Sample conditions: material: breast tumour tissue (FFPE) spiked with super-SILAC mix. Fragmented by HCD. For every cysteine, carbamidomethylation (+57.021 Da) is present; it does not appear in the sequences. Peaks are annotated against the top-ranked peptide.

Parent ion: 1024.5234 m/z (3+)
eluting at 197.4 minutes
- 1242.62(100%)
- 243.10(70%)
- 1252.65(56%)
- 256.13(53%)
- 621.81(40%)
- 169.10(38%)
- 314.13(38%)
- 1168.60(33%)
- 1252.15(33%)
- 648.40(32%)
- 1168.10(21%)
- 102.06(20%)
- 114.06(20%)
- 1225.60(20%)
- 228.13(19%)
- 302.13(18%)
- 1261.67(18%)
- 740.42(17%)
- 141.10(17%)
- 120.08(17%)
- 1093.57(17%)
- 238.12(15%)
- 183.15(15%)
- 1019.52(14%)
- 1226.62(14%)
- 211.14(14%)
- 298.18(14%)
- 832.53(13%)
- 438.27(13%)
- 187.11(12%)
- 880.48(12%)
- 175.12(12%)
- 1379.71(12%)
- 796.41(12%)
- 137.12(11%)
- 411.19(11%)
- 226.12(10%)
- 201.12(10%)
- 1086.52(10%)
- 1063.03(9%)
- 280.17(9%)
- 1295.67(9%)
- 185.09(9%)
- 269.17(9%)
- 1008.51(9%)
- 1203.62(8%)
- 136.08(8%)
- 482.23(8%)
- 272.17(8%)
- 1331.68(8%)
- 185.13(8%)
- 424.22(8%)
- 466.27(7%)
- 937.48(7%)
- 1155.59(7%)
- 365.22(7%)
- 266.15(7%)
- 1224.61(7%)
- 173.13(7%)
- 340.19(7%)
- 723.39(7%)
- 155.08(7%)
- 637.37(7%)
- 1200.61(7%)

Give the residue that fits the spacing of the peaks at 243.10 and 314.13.
The gap comes to 71.03. The residue that fits is alanine (A), residue mass 71.04.

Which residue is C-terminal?
Arginine, i.e. R.

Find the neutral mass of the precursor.
The neutral mass is 3070.548 Da, from (m/z − 1.00728) × 3.

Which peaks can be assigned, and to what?
immonium E (102.06), b1 (114.06), immonium F (120.08), int(AP-CO) (141.10), int(AP) (169.10), int(LS-CO) (173.13), y1 (175.12), int(PL-CO) (183.15), int(SP) (185.09), int(LS) (201.12), int(PL) (211.14), int(PQ) (226.12), int(PAS-H2O) (238.12), b2 (243.10), int(PAS) (256.13), int(PAP) (266.15), y2 (272.17), int(PLS-H2O) (280.17), int(PLS) (298.18), b3 (314.13), int(PLE) (340.19), b4 (411.19), int(PASPA) (424.22), int(PAPLS) (466.27), b5 (482.23), y10^2 (621.81), y6-NH3 (723.39), y6 (740.42), y17^2 (1019.52), y18^2 (1063.03), y20^2 (1168.10), y20^2 iso1 (1168.60), y21^2 (1203.62), y10-H2O (1224.61), y10-NH3 (1225.60), y10 (1242.62), y22^2 (1252.15), y22^2 iso1 (1252.65), y23^2 (1295.67), y25^2 (1379.71)

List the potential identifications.
[Acetyl]-AEAPASPAPLSPLEVELDPEFEPQSRPR
Posterior probability: 0.99